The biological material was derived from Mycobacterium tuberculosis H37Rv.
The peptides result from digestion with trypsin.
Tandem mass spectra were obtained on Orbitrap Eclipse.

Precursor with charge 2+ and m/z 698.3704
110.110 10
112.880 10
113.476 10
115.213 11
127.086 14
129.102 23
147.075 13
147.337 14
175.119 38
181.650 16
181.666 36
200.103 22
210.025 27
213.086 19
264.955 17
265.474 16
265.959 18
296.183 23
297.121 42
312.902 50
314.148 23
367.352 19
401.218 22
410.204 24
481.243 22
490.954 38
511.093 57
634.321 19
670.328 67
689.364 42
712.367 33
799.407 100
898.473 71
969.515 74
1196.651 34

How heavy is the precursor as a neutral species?
In daltons, 1394.726, from (m/z − 1.00728) × 2.

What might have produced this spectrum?
QANLAVSHAESIR - 99%

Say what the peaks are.
175.119 y1 +R | 712.367 y6 | 799.407 y7 +S | 898.473 y8 +V | 969.515 y9 +A | 1196.651 y11 +NL | 200.103 b2 +QA | 314.148 b3 +N | 297.121 b3-NH3 | 410.204 b4-NH3 | 481.243 b5-NH3 | 689.364 p-H2O^2

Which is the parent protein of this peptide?
Long-chain-fatty-acid--CoA ligase FadD15 (fadD15, O53521), residues 546 to 558.